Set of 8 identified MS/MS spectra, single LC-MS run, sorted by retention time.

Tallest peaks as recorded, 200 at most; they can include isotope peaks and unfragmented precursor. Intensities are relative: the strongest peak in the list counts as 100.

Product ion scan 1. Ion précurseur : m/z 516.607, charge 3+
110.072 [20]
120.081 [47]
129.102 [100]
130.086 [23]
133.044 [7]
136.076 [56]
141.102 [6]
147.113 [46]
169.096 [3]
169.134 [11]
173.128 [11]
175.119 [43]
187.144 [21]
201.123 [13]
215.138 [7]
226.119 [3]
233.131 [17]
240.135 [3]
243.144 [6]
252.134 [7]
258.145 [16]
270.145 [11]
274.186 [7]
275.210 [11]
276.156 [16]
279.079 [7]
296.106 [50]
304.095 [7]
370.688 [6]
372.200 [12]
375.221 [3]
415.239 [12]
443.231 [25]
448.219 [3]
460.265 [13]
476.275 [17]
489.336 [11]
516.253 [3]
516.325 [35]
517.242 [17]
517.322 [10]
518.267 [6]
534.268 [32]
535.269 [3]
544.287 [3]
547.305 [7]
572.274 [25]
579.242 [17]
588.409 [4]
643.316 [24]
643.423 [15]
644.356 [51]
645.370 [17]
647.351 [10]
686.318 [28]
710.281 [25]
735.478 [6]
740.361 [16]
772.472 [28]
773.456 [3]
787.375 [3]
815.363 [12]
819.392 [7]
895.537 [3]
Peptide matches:
1. NKQYIQEPATVEK | almost certain
Calculated monoisotopic mass: 1546.7991 Da
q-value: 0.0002
Precursor neutral mass: 1546.799 Da
Order not fixed by the main ion series: N1-K2, Q3-Y4, Q6-E7
Ion assignments: 129.102 [y1-H2O+], 136.076 [Y immonium], 644.356 [y6+], 147.113 [y1+], 534.268 [b4+], 130.086 [y1-NH3+], 476.275 [y4+], 276.156 [y2+], 258.145 [y2-H2O+], 270.145 [internal PAT], 647.351 [b5+], 547.305 [y5+], 252.134 [internal PAT-H2O], 243.144 [b2+], 375.221 [y3+], 535.269 [b4+ M+1], 226.119 [b2-NH3+]

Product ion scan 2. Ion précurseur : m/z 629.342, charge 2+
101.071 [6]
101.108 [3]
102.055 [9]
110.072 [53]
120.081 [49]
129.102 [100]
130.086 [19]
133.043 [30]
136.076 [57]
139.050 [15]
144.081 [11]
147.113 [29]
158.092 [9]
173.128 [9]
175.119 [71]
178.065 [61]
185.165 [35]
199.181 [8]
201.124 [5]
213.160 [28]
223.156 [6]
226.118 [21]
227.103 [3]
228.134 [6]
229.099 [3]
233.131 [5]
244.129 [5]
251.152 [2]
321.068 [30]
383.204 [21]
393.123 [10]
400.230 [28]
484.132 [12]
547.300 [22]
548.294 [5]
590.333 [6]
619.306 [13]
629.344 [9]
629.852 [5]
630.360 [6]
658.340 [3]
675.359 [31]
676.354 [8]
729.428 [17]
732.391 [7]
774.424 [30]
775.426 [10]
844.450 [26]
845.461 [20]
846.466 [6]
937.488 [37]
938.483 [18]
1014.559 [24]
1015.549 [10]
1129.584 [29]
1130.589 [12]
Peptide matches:
1. KDGIDVENIVR | almost certain
Calculated monoisotopic mass: 1256.6725 Da
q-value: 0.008
Precursor neutral mass: 1256.669 Da
Order not fixed by the main ion series: G3-I4, V6-V10
Ion assignments: 175.119 [y1+], 1129.584 [y10+], 844.450 [y7+], 1014.559 [y9+], 226.118 [b2-H2O+], 845.461 [y7+ M+1], 729.428 [y6+], 1130.589 [y10+ M+1], 158.092 [y1-NH3+], 102.055 [E immonium], 629.344 [precursor++], 846.466 [y7+ M+2], 244.129 [b2+], 227.103 [b2-NH3+], 101.108 [a1+]
Probably co-isolated: C(+57.02)C(+57.02)YVQFPQR, charge 2, m/z 629.28; its peaks: 321.068 [b2+], 400.230 [y3+], 484.132 [b3+], 547.300 [y4+], 675.359 [y5+], 774.424 [y6+], 937.488 [y7+]

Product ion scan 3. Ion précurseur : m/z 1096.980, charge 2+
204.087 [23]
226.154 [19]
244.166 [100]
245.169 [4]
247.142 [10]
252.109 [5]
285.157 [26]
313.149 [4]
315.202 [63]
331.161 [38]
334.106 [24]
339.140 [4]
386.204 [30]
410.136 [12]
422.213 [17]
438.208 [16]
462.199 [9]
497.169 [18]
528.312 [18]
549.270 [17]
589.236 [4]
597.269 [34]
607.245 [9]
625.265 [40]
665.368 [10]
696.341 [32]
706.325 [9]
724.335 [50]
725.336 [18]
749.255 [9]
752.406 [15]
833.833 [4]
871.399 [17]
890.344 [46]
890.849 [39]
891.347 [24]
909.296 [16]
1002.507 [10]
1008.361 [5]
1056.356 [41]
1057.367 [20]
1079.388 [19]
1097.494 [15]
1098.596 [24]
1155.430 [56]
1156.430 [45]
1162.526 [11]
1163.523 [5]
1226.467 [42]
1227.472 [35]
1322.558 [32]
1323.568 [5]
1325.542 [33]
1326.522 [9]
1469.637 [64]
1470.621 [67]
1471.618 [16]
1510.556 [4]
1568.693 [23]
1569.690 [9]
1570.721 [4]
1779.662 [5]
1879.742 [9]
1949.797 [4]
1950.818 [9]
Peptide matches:
1. KSDMYVFC(+57.02)C(+57.02)SYSHNVAPK | almost certain
Calculated monoisotopic mass: 2191.9489 Da
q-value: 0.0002
Precursor neutral mass: 2191.945 Da
Order not fixed by the main ion series: K1-D3, S10-Y11, P17-K18
Ion assignments: 244.166 [y2+], 1469.637 [y12+], 315.202 [y3+], 724.335 [b6+], 890.344 [b14++], 625.265 [b5+], 890.849 [b14++ M+1], 331.161 [b3+], 597.269 [a5+], 1322.558 [y11+], 696.341 [a6+], 285.157 [internal NVA], 334.106 [internal SDM], 891.347 [b14++ M+2], 1568.693 [y13+], 226.154 [y2-H2O+], 528.312 [y5+], 497.169 [internal SDMY], 725.336 [b6+ M+1], 422.213 [internal HNVA], 871.399 [b7+], 438.208 [internal SHNV], 752.406 [y7+], 410.136 [internal DMY], 1162.526 [y10+], 1002.507 [y9+], 665.368 [y6+], 247.142 [internal VF], 607.245 [b5-H2O+], 1569.690 [y13+ M+1], 706.325 [b6-H2O+], 462.199 [b4+], 1163.523 [y10+ M+1], 1323.568 [y11+ M+1], 252.109 [internal HN], 1779.662 [b14+], 1510.556 [b12-H2O+], 339.140 [internal SHN], 313.149 [b3-H2O+], 1949.797 [b16+], 245.169 [y2+ M+1]

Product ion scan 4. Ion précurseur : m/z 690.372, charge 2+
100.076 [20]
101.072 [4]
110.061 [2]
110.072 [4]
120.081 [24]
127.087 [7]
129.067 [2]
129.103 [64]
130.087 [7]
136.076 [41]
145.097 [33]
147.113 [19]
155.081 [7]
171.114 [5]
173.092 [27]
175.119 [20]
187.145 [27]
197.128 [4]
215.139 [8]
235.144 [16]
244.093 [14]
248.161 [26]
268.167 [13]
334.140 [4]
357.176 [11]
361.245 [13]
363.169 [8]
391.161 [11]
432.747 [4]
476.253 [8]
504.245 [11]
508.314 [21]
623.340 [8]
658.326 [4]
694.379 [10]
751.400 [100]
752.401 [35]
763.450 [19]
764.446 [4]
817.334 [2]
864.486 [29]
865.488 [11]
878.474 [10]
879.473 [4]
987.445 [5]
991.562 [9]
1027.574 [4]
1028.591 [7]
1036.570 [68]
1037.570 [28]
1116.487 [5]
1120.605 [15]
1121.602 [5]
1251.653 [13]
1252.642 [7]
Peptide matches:
1. KMELDAFLKER | highly likely
Calculated monoisotopic mass: 1378.7279 Da
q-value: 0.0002
Precursor neutral mass: 1378.729 Da
Order not fixed by the main ion series: A6-E10
Ion assignments: 120.081 [F immonium], 175.119 [y1+], 763.450 [y6+], 1120.605 [y9+], 1251.653 [y10+], 878.474 [y7+], 991.562 [y8+], 1121.602 [y9+ M+1], 879.473 [y7+ M+1]

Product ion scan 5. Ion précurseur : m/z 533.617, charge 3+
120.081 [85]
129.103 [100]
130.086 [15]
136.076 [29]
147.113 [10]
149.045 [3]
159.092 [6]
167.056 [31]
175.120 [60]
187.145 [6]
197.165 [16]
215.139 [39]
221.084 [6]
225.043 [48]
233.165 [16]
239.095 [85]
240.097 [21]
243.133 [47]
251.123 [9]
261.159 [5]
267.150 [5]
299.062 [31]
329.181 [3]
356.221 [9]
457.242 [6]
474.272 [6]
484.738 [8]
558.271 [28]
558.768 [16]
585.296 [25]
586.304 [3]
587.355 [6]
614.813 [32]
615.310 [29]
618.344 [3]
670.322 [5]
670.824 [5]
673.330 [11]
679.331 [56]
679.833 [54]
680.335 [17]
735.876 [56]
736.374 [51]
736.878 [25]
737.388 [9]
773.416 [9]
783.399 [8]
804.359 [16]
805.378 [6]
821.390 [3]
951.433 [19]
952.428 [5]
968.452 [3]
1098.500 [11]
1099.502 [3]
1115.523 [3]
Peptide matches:
1. KLEIFFMEETRR | almost certain
Calculated monoisotopic mass: 1597.8286 Da
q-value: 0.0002
Precursor neutral mass: 1597.829 Da
Order not fixed by the main ion series: M7-R11
Ion assignments: 120.081 [F immonium], 175.120 [y1+], 679.331 [y10++], 735.876 [y11++], 679.833 [y10++ M+1], 736.374 [y11++ M+1], 243.133 [internal LE], 215.139 [internal LE-CO], 614.813 [y9++], 615.310 [y9++ M+1], 558.271 [y8++], 736.878 [y11++ M+2], 951.433 [y7-NH3+], 680.335 [y10++ M+2], 233.165 [internal IF-CO], 558.768 [y8++ M+1], 804.359 [y6-NH3+], 1098.500 [y8-NH3+], 673.330 [y5-NH3+], 356.221 [internal LEI], 484.738 [y7++], 952.428 [y7-NH3+ M+1], 670.824 [y10-NH3++], 261.159 [internal IF], 670.322 [y10-H2O++], 968.452 [y7+], 821.390 [y6+], 1099.502 [y8-NH3+ M+1], 1115.523 [y8+]

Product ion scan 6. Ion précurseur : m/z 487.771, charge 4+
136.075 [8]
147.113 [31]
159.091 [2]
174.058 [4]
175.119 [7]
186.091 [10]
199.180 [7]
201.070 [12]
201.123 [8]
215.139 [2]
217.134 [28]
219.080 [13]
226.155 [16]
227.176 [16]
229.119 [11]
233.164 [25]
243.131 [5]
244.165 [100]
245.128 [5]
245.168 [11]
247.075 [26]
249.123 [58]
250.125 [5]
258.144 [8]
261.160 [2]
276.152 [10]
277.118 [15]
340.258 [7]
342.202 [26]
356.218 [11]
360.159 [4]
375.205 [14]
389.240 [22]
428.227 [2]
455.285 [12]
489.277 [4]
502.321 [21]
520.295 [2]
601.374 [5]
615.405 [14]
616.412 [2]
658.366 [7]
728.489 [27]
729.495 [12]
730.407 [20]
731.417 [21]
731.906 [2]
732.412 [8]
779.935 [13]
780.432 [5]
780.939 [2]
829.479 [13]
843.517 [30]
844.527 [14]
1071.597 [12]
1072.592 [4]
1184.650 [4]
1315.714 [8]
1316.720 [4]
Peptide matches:
1. IFEPFKDNKVELLMPK | almost certain
Calculated monoisotopic mass: 1947.0540 Da
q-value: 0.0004
Precursor neutral mass: 1947.055 Da
Order not fixed by the main ion series: I1-F2, F5-K9
Ion assignments: 244.165 [y2+], 147.113 [y1+], 342.202 [internal VEL], 233.164 [a2+], 731.417 [y12++], 730.407 [y6+], 226.155 [y2-H2O+], 375.205 [y3+], 779.935 [y13++], 829.479 [y7+], 455.285 [internal VELL], 356.218 [internal ELL], 245.168 [y2+ M+1], 601.374 [y5+], 780.432 [y13++ M+1], 261.160 [b2+], 780.939 [y13++ M+2], 520.295 [y13+++]
Probably co-isolated: MDLLLLEK, charge 2, m/z 487.78; its peaks: 247.075 [b2+], 360.159 [b3+], 389.240 [y3+], 502.321 [y4+], 615.405 [y5+], 728.489 [y6+], 843.517 [y7+]

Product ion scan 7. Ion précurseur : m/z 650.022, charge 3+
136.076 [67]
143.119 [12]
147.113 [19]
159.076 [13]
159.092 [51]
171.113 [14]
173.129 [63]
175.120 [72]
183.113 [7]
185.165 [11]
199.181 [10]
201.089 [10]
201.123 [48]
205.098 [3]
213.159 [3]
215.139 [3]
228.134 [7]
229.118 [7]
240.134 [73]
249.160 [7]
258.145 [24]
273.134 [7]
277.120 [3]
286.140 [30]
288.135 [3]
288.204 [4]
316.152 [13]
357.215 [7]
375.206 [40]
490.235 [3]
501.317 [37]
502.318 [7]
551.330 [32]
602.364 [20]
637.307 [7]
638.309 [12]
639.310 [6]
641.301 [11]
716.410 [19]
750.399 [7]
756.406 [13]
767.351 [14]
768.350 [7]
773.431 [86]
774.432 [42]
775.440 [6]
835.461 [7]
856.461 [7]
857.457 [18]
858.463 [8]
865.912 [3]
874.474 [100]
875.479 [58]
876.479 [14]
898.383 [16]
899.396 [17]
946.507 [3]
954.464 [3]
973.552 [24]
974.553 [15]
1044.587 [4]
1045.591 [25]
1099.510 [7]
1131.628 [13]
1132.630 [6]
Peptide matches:
1. GTVVLAEFSAVTGNTGAVVR | almost certain
Calculated monoisotopic mass: 1947.0425 Da
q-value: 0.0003
Precursor neutral mass: 1947.044 Da
Order not fixed by the main ion series: G1-T2, L5-F8, G16-V19
Ion assignments: 874.474 [y9+], 773.431 [y8+], 240.134 [b3-H2O+], 175.120 [y1+], 173.129 [internal TV-CO], 875.479 [y9+ M+1], 201.123 [internal TV], 774.432 [y8+ M+1], 501.317 [y5+], 258.145 [b3+], 973.552 [y10+], 602.364 [y6+], 716.410 [y7+], 857.457 [y9-NH3+], 974.553 [y10+ M+1], 876.479 [y9+ M+2], 171.113 [internal AV], 1131.628 [y12+], 756.406 [y8-NH3+], 159.076 [b2+], 143.119 [internal AV-CO], 185.165 [internal VL-CO], 201.089 [internal AE], 858.463 [y9-NH3+ M+1], 357.215 [b4+], 856.461 [y9-H2O+], 228.134 [internal GAV], 502.318 [y5+ M+1], 183.113 [internal TV-H2O], 775.440 [y8+ M+2], 1132.630 [y12+ M+1], 1044.587 [y11+], 277.120 [internal EF], 213.159 [internal VL]

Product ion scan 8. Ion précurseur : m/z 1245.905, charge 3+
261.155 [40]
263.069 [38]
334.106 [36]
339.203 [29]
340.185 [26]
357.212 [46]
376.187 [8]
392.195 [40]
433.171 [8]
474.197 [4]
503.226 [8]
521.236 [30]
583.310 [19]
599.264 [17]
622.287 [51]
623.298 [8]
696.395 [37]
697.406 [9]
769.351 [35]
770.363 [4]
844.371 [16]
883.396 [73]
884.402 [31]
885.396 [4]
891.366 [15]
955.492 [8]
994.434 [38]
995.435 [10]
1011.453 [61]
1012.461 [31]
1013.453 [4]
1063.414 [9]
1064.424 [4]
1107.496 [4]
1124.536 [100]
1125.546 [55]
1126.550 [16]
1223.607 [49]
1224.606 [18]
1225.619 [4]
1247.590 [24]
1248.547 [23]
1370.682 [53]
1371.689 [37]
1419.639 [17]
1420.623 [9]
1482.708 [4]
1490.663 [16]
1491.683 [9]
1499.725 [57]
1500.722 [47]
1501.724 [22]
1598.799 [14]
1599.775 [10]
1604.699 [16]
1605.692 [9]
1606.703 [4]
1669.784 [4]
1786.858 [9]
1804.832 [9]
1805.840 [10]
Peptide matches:
1. DKLPEIGSDYEGDANTVM(+15.99)DAVEFVLQNFTEMNK | almost certain
Calculated monoisotopic mass: 3734.6968 Da
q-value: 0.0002
Precursor neutral mass: 3734.693 Da
Order not fixed by the main ion series: D1-L3, P4-E5, G7-D9, Y10-E11, G12-D13, T16-V17, M18-A20, N32-K33
Ion assignments: 1124.536 [y9+], 883.396 [y7+], 1011.453 [y8+], 1499.725 [y12+], 1125.546 [y9+ M+1], 1370.682 [y11+], 622.287 [y5+], 1223.607 [y10+], 1500.722 [y12+ M+1], 357.212 [b3+], 261.155 [y2+], 392.195 [y3+], 263.069 [internal M(+15.99)D], 994.434 [y8-NH3+], 696.395 [b6+], 1371.689 [y11+ M+1], 334.106 [internal M(+15.99)DA], 769.351 [y6+], 884.402 [y7+ M+1], 1012.461 [y8+ M+1], 521.236 [y4+], 339.203 [b3-H2O+], 340.185 [b3-NH3+], 1247.590 [b11+], 1248.547 [b23-NH3++], 1501.724 [y12+ M+2], 583.310 [b5+], 1224.606 [y10+ M+1], 1419.639 [b13+], 599.264 [internal PEIGSD], 1490.663 [b14+], 1604.699 [b15+], 1126.550 [y9+ M+2], 844.371 [b16-H2O++], 1598.799 [y13+], 1805.840 [b17+ M+1], 995.435 [y8-NH3+ M+1], 1804.832 [b17+], 1605.692 [b15+ M+1], 955.492 [b9+], 503.226 [y4-H2O+], 376.187 [internal VEF], 433.171 [internal VM(+15.99)DA], 1482.708 [y12-NH3+], 1107.496 [y9-NH3+], 1606.703 [b15+ M+2], 1225.619 [y10+ M+2]

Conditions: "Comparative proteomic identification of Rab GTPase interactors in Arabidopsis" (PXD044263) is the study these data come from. The sample was obtained from Arabidopsis thaliana. Sample conditions: strain: Col-0; material: roots; treatment: naphthyl acetic acid; dose: 5 µM; time: 3 days after treatment (17 days growth); medium: 0.3x Murashige and Skoog, 1% sucrose, liquid; extract: anti-GFP co-immunoprecipitation of crosslinked microsomes. Digestion protease: trypsin. Which instrument? Q Exactive.